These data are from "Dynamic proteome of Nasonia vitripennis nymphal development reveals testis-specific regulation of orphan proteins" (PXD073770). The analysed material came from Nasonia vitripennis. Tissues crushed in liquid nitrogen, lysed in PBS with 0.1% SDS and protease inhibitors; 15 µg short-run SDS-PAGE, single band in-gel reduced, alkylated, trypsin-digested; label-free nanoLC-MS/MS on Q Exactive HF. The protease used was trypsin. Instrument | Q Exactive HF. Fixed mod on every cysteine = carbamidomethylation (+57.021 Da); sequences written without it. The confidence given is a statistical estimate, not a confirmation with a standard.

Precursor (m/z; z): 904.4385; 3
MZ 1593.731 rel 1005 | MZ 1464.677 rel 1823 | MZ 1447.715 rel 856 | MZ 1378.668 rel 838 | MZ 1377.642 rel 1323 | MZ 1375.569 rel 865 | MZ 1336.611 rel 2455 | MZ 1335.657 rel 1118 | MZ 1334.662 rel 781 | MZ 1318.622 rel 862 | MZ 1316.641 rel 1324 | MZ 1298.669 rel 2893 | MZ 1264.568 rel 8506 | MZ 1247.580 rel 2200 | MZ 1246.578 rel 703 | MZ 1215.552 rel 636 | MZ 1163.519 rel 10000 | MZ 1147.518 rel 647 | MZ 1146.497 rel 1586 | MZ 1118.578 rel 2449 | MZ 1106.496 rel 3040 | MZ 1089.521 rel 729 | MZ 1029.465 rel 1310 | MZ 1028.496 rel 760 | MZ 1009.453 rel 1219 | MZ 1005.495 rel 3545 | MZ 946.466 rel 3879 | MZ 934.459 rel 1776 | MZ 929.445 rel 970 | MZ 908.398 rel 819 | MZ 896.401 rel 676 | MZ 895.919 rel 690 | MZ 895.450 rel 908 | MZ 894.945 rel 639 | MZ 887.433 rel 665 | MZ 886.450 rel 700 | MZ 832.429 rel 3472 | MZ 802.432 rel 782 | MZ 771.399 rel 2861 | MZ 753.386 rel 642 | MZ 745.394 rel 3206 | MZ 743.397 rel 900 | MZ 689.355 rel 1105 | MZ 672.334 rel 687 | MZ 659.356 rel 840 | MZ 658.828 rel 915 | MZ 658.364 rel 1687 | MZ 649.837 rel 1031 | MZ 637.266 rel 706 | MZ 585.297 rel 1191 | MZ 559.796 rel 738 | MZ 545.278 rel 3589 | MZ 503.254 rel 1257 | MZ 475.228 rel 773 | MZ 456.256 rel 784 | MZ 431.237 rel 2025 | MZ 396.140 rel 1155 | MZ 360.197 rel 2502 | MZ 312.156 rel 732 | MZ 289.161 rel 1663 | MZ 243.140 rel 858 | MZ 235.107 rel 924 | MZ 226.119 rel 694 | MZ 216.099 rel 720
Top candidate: NKNVESVYALESLTGCNSSLNAANR, probability 99%
Mods: only the fixed ones
Calculated mass: 2710.2981 Da
Mass error: -1.6 ppm
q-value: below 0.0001
Precursor neutral mass: 2710.294 Da
Order not fixed by the main ion series: N1-K2, N3-V4, N24-R25
Interpreted peaks: 1163.519 (y11); 1264.568 (y12); 946.466 (y9); 545.278 (y5); 1005.495 (b9); 832.429 (y8); 745.394 (y7); 1106.496 (y10); 771.399 (b7); 360.197 (y3); 1118.578 (b10); 431.237 (y4); 1464.677 (y14); 934.459 (b8); 658.364 (y6); 289.161 (y2); 1146.497 (y11-NH3); 1316.641 (b12-H2O); 1377.642 (y13); 503.254 (b9^2+); 585.297 (b5); 1335.657 (b12 isotope); 1593.731 (y15); 929.445 (y9-NH3); 235.107 (YA internal); 658.828 (b12-H2O^2+); 243.140 (b2); 1447.715 (b13); 456.256 (b4); 1334.662 (b12); 559.796 (b10^2+); 1246.578 (y12-H2O); 226.119 (b2-NH3); 672.334 (b6); 753.386 (b7-H2O)